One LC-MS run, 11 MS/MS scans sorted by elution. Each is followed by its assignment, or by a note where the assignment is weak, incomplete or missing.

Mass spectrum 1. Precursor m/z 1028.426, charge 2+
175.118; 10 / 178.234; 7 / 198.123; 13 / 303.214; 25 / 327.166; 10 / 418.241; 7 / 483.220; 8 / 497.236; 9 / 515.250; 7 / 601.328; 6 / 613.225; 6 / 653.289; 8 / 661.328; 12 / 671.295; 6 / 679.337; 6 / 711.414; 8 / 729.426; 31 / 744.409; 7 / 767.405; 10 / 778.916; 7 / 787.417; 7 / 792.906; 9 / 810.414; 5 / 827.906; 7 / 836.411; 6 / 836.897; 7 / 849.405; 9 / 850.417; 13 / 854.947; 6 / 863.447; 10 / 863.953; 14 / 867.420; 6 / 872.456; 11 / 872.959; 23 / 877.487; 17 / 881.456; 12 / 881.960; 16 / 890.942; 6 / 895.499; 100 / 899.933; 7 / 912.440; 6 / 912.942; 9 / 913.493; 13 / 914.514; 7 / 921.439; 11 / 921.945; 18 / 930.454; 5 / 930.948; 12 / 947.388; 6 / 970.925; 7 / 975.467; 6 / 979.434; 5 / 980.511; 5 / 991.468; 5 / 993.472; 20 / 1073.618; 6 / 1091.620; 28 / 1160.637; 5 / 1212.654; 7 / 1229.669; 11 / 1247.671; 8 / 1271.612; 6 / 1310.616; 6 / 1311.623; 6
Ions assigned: no assignments
Peptide call: no confident match

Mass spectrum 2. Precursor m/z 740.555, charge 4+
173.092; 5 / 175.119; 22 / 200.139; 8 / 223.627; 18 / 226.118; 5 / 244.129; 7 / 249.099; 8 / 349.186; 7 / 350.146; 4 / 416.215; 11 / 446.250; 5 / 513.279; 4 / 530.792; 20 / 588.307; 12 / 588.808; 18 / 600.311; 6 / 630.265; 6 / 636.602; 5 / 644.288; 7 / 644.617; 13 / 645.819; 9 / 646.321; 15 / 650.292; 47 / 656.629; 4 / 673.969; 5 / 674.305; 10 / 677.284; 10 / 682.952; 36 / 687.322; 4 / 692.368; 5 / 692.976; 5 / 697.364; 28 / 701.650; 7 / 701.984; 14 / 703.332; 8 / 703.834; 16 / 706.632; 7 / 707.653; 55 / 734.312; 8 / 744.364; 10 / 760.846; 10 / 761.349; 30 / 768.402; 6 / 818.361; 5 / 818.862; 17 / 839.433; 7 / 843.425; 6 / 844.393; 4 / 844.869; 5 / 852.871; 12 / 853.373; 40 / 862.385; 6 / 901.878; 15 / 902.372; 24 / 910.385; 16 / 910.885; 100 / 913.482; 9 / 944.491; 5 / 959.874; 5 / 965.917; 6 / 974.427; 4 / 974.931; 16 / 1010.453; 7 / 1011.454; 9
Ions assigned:
  175.12 y1 +R
  513.28 y5
  600.31 y6 +S
  697.36 y7 +P
  349.19 y7²⁺
  768.40 y8 +A
  839.43 y9 +A
  650.29 b6
  249.10 b2-NH3
  350.15 b3-NH3
Peptide call: QHTGPEEADRPPSMS[+79.9663]S[+79.9663]HDAAPSGPPSR picked at isotope +1
ID confidence: 0.35
Close rivals: QHTGPEEADRPPS[+79.9663]MS[+79.9663]SHDAAPSGPPSR picked at isotope +1 0.25; QHTGPEEADRPPS[+79.9663]MSS[+79.9663]HDAAPSGPPSR picked at isotope +1 0.20
These differ only in where the modification sits.

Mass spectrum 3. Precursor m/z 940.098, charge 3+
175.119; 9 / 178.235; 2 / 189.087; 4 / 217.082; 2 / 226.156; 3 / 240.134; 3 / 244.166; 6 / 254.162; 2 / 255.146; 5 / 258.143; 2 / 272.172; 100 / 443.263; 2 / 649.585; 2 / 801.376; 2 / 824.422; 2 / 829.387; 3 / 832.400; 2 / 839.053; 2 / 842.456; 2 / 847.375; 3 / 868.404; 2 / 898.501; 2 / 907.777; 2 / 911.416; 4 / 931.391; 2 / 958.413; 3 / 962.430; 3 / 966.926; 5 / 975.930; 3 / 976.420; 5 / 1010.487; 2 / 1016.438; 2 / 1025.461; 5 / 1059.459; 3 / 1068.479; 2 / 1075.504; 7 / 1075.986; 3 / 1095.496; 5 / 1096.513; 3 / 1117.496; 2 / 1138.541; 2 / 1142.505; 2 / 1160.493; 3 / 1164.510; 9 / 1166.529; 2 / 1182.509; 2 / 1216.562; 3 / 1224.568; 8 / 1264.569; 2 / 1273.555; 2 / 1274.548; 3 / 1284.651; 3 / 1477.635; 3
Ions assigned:
  175.12 y1 +R
  272.17 y2 +P
  898.50 y8
  217.08 b2 +SE
  829.39 b8
  958.41 b9 +E
  1182.51 b11 +HS
  1273.56 b23²⁺
  254.16 y2-H2O
  255.15 y2-NH3
  1164.51 b11-H2O
  1477.64 b14-H3PO4
  975.93 b18-H3PO4²⁺
  1025.46 b19-H3PO4²⁺
  1224.57 b23-H3PO4²⁺
  189.09 a2
  240.13 internal EK-H2O
  258.14 internal EK
Peptide call: SESGTNPREHSPS[+79.9663]ESEKEVVIADPR picked at isotope +1
ID confidence: 0.35
Close rivals: SESGTNPREHSPSES[+79.9663]EKEVVIADPR picked at isotope +1 0.30; SESGTNPREHS[+79.9663]PSESEKEVVIADPR picked at isotope +1 0.20
These differ only in where the modification sits.
Species: Mus musculus

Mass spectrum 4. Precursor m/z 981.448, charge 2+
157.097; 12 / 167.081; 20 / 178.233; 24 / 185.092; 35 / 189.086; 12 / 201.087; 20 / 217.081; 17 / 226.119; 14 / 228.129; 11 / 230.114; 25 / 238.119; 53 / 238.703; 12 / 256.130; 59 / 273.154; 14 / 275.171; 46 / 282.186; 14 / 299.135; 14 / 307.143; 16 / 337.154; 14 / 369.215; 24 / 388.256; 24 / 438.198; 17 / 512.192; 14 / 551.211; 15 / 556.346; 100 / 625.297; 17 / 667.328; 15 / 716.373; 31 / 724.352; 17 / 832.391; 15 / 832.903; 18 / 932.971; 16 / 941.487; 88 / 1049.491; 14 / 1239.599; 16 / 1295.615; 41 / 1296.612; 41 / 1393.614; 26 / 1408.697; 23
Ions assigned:
  275.17 y3 +GAK
  388.26 y4 +L
  556.35 y6 +PA
  716.37 y7 +C[+57.0215]
  941.49 y10 +PGA
  201.09 b2 +AE
  1295.62 y16-H3PO4
  1408.70 y17-H3PO4
  438.20 b5-H2O
  157.10 internal PS-CO
  167.08 internal PS-H2O
  185.09 internal PS
  226.12 internal PGA
  238.12 internal PSA-H2O
  256.13 internal PSA
  369.22 internal PSAL
  1296.61 y16-H3PO4 iso1
Peptide call: AEPSALGGGGGS[+79.9663]PGAC[+57.0215]PALGAK
ID confidence: 0.90
PTMs: phosphorylation on S12 and carbamidomethylation on C16; Species: Mus musculus; Cleavage: one end was not made by the enzyme

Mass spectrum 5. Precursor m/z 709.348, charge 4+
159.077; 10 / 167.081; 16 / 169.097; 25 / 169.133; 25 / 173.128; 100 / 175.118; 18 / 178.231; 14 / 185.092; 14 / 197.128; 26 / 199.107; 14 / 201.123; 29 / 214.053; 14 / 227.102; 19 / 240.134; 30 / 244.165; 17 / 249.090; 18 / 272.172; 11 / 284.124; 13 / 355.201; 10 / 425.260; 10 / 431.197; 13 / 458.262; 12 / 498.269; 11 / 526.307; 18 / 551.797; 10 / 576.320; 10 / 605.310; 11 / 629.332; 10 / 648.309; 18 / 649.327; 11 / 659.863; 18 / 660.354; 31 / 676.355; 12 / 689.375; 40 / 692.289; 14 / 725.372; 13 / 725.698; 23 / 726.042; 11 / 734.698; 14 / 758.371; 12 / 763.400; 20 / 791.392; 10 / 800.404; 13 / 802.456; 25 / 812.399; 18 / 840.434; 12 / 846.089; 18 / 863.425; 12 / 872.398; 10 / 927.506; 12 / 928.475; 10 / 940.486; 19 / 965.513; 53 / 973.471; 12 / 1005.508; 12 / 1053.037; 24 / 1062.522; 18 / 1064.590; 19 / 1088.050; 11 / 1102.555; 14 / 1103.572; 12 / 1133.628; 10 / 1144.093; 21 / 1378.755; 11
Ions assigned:
  175.12 y1 +R
  425.26 y3 +HL
  526.31 y4 +T
  689.38 y5 +Y
  802.46 y6 +L
  965.51 y7 +Y
  1064.59 y8 +V
  1378.76 y11 +GEK
  1053.04 y17²⁺
  201.12 b2 +TV
  1144.09 y19-H3PO4²⁺
  431.20 b4-H2O
  173.13 a2
Peptide call: TVTM[+15.9949]IS[+79.9663]PEDEQKGEKVYLYTHLR picked at isotope +1
ID confidence: 0.90
Close rivals: TVT[+79.9663]M[+15.9949]ISPEDEQKGEKVYLYTHLR picked at isotope +1 0.05
These differ only in where the modification sits.
PTMs: oxidation on M4 and phosphorylation on S6

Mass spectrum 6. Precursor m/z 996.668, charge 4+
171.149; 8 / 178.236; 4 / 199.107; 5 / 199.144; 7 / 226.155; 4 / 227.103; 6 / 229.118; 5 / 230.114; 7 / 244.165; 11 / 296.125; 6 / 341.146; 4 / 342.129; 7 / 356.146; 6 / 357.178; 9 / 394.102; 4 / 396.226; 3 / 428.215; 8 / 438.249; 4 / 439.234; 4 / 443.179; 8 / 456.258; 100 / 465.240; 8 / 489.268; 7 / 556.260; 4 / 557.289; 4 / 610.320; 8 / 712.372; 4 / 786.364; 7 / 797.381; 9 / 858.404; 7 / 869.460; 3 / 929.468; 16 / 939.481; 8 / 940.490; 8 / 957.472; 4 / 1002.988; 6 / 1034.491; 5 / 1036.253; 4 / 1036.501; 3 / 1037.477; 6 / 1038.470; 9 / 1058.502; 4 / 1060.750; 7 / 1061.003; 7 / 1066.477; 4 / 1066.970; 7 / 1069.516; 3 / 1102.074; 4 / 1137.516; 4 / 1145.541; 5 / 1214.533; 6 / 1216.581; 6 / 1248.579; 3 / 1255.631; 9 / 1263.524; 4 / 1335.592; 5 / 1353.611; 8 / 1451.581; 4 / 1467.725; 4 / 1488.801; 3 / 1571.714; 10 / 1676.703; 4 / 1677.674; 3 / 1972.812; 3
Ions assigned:
  456.26 y4
  797.38 y7 +PED
  199.14 b2 +VV
  557.29 b5 +ETQ
  858.40 b7 +WD
  957.47 b8 +V
  438.25 y4-H2O
  439.23 y4-NH3
  1034.49 y10-H3PO4
  1066.48 y19-H3PO4²⁺
  1263.52 y22-NH3²⁺
  171.15 a2
  230.11 internal SAA
  342.13 internal PED
  356.15 internal PEE
  394.10 internal S[+79.9663]PE
  443.18 internal ESPE
  1066.97 y19-H3PO4²⁺ iso1
Peptide call: VVETQWDVSSAAS[+79.9663]PESPEEC[+57.0215]ARPEEPAS[+79.9663]PEDPPSR picked at isotope +1
ID confidence: 0.25
Close rivals: VVETQWDVSSAASPES[+79.9663]PEEC[+57.0215]ARPEEPAS[+79.9663]PEDPPSR picked at isotope +1 0.20; VVETQWDVSS[+79.9663]AASPESPEEC[+57.0215]ARPEEPAS[+79.9663]PEDPPSR picked at isotope +1 0.05; VVETQWDVS[+79.9663]SAASPESPEEC[+57.0215]ARPEEPAS[+79.9663]PEDPPSR picked at isotope +1 0.05
These differ only in where the modification sits.

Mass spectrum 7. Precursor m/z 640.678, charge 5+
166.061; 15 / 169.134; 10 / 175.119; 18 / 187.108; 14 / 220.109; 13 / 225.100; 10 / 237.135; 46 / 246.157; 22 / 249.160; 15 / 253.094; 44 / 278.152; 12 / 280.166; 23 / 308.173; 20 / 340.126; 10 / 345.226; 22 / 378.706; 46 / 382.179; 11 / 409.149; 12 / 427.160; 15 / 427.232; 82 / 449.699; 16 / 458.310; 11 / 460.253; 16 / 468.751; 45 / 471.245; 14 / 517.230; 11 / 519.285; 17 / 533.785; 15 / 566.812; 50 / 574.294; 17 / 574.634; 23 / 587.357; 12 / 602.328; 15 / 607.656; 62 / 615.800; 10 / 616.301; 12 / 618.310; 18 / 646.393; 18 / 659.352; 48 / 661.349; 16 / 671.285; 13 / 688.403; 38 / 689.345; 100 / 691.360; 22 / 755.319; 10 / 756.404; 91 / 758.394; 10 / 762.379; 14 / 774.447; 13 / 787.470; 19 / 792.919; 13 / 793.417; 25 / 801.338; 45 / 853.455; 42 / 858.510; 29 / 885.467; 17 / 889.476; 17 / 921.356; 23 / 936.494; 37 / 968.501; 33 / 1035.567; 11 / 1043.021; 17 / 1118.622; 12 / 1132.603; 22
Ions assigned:
  175.12 y1 +R
  246.16 y2 +A
  345.23 y3 +V
  460.25 y4 +D
  574.29 y5 +N
  253.09 b2 +DH
  340.13 b3 +S
  427.16 b4 +S
  671.29 b6 +PF
  409.15 b4-H2O
  755.32 b14-H3PO4²⁺
  225.10 a2
Peptide call: DHSSPFYSPS[+79.9663]HN[+0.9840]GLLADHHESLDNDVAR picked at isotope +1
ID confidence: 0.75
Close rivals: DHSSPFYS[+79.9663]PSHNGLLADHHESLDNDVAR picked at isotope +2 0.10
Species: Mus musculus

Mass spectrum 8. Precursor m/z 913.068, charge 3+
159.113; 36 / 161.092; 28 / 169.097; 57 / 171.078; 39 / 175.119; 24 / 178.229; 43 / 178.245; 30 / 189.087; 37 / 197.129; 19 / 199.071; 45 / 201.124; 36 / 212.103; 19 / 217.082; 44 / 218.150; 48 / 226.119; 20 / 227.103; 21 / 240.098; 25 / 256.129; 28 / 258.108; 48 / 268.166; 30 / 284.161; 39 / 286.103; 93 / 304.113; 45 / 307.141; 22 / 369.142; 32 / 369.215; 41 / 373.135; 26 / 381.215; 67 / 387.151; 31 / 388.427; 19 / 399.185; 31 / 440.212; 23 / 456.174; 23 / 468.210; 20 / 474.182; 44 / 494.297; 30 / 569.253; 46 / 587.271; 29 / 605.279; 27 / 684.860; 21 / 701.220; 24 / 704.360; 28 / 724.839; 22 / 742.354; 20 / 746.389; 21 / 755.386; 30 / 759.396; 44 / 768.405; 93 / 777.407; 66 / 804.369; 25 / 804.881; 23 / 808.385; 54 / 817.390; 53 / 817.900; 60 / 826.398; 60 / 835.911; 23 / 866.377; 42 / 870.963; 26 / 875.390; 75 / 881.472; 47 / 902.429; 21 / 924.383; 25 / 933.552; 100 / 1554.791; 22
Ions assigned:
  218.15 y2 +AK
  381.22 y3 +Y
  494.30 y4 +I
  933.55 y8
  924.38 y16²⁺
  189.09 b2 +TS
  605.28 b6
  201.12 y2-NH3
  875.39 y16-H3PO4²⁺
  171.08 b2-H2O
  258.11 b3-H2O
  387.15 b4-H2O
  474.18 b5-H2O
  587.27 b6-H2O
  161.09 a2
  256.13 internal PAS
  268.17 internal VPA
  284.16 internal SVP
  286.10 internal SSE-H2O
  304.11 internal SSE
Peptide call: TSSESIVSVPASS[+79.9663]T[+79.9663]SGS[+79.9663]PSRVIYAK
ID confidence: 0.25
Close rivals: TSSESIVSVPAS[+79.9663]S[+79.9663]TSGS[+79.9663]PSRVIYAK 0.20; TSSESIVSVPAS[+79.9663]ST[+79.9663]SGS[+79.9663]PSRVIYAK 0.20; TSSESIVSVPAS[+79.9663]S[+79.9663]TS[+79.9663]GSPSRVIYAK 0.05
These differ only in where the modification sits.

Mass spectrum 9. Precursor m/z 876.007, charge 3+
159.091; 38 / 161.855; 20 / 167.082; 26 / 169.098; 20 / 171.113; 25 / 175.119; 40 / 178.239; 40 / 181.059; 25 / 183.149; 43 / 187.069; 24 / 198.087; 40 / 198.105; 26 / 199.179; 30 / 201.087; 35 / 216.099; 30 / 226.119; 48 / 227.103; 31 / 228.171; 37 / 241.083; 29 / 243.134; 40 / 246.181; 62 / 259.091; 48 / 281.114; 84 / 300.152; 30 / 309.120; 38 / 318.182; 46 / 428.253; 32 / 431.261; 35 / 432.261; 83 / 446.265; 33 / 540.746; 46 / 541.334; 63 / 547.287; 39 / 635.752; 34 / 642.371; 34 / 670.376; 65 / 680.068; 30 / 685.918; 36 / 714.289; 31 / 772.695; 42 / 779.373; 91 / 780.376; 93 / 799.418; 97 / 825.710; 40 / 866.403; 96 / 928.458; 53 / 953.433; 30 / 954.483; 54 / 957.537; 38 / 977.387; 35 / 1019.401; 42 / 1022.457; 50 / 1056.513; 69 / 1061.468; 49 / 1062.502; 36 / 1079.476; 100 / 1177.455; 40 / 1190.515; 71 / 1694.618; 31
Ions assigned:
  246.18 y2 +VK
  432.26 y3 +W
  547.29 y4 +D
  714.29 y5 +S[+79.9663]
  228.17 b2 +KV
  428.25 b4 +AE
  541.33 b5 +L
  670.38 b6 +E
  799.42 b7 +E
  928.46 b8 +E
  1056.51 b9 +Q
  779.37 y6-H3PO4
  866.40 y7-H3PO4
  953.43 y8-H3PO4
  1177.46 y10-H3PO4
  159.09 immonium W
Peptide call: KVAELEEEQS[+79.9663]QGS[+79.9663]SSYS[+79.9663]DWVK
ID confidence: 0.90
PTMs: phosphorylation on S10, phosphorylation on S13 and phosphorylation on S17; Species: Mus musculus

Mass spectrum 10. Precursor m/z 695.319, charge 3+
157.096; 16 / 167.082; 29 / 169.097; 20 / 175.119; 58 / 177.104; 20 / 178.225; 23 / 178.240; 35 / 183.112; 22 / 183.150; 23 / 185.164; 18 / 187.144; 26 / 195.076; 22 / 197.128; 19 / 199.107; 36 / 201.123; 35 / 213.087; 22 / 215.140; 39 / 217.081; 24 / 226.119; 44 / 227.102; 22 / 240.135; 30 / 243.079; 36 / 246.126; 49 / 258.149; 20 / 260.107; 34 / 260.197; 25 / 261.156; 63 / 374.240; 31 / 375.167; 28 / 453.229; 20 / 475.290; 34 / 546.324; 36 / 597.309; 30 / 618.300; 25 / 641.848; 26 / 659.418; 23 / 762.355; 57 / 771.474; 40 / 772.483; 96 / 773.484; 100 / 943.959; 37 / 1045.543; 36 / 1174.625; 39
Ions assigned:
  261.16 y2 +NK
  374.24 y3 +L
  475.29 y4 +T
  546.32 y5 +A
  260.11 b2 +VC[+57.0215]
Peptide call: VC[+57.0215]IDSEHSS[+79.9663]DTLLATLNK picked at isotope +1
ID confidence: 0.35
Close rivals: VC[+57.0215]IDSEHS[+79.9663]SDTLLATLNK picked at isotope +1 0.30; VC[+57.0215]IDS[+79.9663]EHSSDTLLATLNK picked at isotope +1 0.15; VC[+57.0215]IDSEHSSDT[+79.9663]LLATLNK picked at isotope +1 0.05
These differ only in where the modification sits.
Species: Mus musculus

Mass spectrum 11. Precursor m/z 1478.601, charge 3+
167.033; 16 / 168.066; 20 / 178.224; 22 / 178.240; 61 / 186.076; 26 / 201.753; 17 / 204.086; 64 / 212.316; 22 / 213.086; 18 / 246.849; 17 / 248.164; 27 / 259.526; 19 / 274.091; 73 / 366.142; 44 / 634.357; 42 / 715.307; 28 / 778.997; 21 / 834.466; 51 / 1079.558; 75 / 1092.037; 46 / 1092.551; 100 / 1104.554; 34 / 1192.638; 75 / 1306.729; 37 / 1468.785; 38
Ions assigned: no assignments
Peptide call: no reliable match

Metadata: The sample was prepared from Mus musculus. Sample conditions: strain: C57; material: sensorimotor cortex homogenate; treatment: monomeric alpha-synuclein (control); time: 3 months post-injection; extract: phosphopeptide enrichment (PolyMAC). Digest: trypsin. Fragment spectra were generated by HCD and measured on Orbitrap Fusion Lumos.